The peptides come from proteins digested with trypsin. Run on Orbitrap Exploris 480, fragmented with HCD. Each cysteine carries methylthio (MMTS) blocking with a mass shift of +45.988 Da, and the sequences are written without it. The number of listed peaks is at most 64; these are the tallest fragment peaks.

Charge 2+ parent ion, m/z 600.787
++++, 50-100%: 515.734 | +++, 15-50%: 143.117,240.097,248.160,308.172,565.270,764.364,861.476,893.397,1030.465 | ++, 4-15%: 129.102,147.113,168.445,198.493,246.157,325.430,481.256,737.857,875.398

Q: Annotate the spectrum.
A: y1 147.11 | y2 248.16 | y6 764.36 | y7 893.40 | y8 1030.47 | y8(2+) 515.73 | b3 308.17 | b5 565.27 | y1-H2O 129.10 | y7-H2O 875.40 | a2 143.12

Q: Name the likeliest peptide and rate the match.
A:
1. AVHEQEMQTK | 99%

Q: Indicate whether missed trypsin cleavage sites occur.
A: None present.

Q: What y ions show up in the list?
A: y1, y2, y6, y7 and y8.

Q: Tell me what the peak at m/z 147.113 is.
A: For m/z 147.113, the assignment is y1: the last residue (K), charge 1+.

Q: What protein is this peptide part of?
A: Uncharacterized protein (MARPO_0090s0030, A0A2R6WHG7), residues 2062 to 2071.